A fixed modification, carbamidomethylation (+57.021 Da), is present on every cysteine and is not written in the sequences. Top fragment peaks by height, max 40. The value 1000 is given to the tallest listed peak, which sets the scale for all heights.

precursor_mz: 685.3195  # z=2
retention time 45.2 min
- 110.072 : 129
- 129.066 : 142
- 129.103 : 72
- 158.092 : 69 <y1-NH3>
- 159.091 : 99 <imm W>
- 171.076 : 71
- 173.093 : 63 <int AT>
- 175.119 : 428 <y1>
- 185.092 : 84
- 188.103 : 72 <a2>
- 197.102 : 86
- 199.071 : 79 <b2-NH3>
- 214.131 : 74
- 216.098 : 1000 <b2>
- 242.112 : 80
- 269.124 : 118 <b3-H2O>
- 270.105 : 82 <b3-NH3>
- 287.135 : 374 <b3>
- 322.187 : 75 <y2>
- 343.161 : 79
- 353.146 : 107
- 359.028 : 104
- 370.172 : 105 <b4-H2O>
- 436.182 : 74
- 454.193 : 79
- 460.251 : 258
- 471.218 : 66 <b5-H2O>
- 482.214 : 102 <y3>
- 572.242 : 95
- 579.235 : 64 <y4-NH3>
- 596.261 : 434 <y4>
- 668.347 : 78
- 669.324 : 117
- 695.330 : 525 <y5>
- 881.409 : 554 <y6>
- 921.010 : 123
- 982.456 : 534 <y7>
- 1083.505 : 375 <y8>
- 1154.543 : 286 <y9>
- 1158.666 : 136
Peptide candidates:
#1 TNATTWVNCFR (0.99)
Chemical formula: C59H88N18O18S
Mass error: -0.0 ppm
Matched intensity: 73%
Cleavages seen: 9 of 10
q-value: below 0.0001
From protein: GH26 domain-containing protein (FRAAL0656, Q0RSX4)
Residues: 279-289
Measured neutral mass: 1368.624 Da
Order not shown by the fragments: T1-N2

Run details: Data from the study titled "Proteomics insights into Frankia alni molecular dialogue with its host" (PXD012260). The specimen is from Frankia alni ACN14a. Recorded for this sample: strain: ACN14a. Digest: trypsin. Mass spectrometer used: Q Exactive.